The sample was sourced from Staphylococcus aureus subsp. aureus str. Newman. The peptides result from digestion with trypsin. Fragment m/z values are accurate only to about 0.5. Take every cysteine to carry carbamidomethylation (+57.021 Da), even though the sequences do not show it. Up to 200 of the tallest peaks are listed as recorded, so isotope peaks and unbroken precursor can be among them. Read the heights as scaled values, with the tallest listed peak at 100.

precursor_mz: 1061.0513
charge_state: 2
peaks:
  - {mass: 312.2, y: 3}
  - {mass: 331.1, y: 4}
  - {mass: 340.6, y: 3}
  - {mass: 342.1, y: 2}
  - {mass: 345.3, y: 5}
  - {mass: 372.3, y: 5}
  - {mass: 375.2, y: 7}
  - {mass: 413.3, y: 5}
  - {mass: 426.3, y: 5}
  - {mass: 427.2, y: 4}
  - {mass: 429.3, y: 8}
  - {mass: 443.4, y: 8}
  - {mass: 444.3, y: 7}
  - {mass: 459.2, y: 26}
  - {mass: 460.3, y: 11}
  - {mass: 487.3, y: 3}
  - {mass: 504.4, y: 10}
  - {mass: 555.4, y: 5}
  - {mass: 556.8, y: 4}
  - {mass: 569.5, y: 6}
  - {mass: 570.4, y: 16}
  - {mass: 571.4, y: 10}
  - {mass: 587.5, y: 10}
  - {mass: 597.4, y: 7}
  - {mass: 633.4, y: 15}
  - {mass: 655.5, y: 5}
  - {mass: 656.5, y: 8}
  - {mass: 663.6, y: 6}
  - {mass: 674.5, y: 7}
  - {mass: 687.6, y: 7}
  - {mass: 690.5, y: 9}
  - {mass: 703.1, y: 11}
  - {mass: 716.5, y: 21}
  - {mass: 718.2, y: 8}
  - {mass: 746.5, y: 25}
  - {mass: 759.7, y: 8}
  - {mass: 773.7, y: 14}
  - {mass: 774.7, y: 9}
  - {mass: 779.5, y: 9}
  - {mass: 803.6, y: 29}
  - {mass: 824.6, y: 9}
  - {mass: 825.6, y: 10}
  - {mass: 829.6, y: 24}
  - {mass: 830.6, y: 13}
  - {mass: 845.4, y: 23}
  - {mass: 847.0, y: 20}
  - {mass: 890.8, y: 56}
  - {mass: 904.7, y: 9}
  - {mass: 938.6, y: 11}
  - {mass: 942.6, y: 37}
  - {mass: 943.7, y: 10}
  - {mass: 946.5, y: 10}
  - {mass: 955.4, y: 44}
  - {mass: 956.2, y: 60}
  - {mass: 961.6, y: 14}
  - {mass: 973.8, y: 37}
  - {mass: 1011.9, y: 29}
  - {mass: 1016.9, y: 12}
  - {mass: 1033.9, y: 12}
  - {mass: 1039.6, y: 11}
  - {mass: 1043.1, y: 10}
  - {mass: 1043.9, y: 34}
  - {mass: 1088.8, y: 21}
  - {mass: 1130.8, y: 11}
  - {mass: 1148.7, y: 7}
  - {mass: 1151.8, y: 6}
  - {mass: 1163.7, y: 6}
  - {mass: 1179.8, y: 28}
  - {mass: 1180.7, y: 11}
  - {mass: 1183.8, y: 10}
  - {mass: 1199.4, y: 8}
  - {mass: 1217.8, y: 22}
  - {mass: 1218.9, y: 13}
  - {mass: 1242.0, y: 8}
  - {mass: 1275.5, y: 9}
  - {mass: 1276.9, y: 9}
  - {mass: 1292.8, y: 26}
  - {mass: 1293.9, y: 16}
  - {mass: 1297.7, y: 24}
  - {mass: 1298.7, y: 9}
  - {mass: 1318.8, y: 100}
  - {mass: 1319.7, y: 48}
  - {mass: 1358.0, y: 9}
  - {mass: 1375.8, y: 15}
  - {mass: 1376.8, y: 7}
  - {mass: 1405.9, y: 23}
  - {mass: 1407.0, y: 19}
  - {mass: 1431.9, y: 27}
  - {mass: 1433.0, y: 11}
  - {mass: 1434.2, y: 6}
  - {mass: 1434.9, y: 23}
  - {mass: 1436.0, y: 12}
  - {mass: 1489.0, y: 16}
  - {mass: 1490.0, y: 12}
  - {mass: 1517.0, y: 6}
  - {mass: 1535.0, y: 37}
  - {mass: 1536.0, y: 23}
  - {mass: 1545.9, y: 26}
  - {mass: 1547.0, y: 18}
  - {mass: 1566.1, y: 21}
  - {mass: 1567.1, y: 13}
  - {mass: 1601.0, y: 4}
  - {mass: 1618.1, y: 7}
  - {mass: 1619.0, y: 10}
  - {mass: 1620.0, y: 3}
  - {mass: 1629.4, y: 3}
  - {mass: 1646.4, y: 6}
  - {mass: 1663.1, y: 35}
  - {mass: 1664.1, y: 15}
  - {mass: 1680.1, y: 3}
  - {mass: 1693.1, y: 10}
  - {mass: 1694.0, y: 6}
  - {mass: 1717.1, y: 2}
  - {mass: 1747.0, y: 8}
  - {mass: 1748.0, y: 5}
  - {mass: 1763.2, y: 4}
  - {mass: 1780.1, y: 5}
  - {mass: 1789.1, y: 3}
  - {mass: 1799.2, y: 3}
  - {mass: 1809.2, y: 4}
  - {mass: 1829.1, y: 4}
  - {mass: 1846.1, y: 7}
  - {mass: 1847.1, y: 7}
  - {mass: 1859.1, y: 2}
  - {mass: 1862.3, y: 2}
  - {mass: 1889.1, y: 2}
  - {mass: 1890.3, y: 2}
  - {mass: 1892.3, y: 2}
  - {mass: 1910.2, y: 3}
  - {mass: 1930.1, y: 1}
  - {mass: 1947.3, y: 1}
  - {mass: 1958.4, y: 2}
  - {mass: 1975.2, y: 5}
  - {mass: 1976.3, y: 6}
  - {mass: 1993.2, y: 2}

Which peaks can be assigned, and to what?
375.2 → y_3 +VEK
504.4 → y_4 +E
633.4 → y_5 +E
746.5 → y_6 +I
973.8 → y_8 +KV
1088.8 → y_9 +D
1217.8 → y_10 +E
1318.8 → y_11 +T
1431.9 → y_12 +I
716.5 → y_12 2+
1545.9 → y_13 +N
773.7 → y_13 2+
1693.1 → y_14 +F
1780.1 → y_15 +S
890.8 → y_15 2+
955.4 → y_16 2+ +E
1011.9 → y_17 2+ +L
429.3 → b_4
690.5 → b_6 +FN
803.6 → b_7 +I
904.7 → b_8 +T
1148.7 → b_10 +ED
1276.9 → b_11 +K
1375.8 → b_12 +V
1489.0 → b_13 +I
1618.1 → b_14 +E
1747.0 → b_15 +E
1846.1 → b_16 +V
1975.2 → b_17 +E
487.3 → y_4-NH3
1130.8 → b_10-H2O
1601.0 → b_14-NH3
1829.1 → b_16-NH3
1218.9 → y_10 M+1
1319.7 → y_11 M+1
1376.8 → b_12 M+1
1433.0 → y_12 M+1
1490.0 → b_13 M+1
1547.0 → y_13 M+1
1694.0 → y_14 M+1
1748.0 → b_15 M+1
1847.1 → b_16 M+1
1976.3 → b_17 M+1

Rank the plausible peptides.
1. VLESFNITEDKVIEEVEK [99%]

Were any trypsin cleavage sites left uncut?
1, after K11.

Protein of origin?
ATP-dependent Clp protease ATP-binding subunit ClpC (clpC, Q99W78), residues 49 to 66.

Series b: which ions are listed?
b4, b6, b7, b8, b10, b11, b12, b13, b14, b15, b16 and b17.

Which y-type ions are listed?
y3, y4, y5, y6, y8, y9, y10, y11, y12, y13, y14, y15, y16 and y17.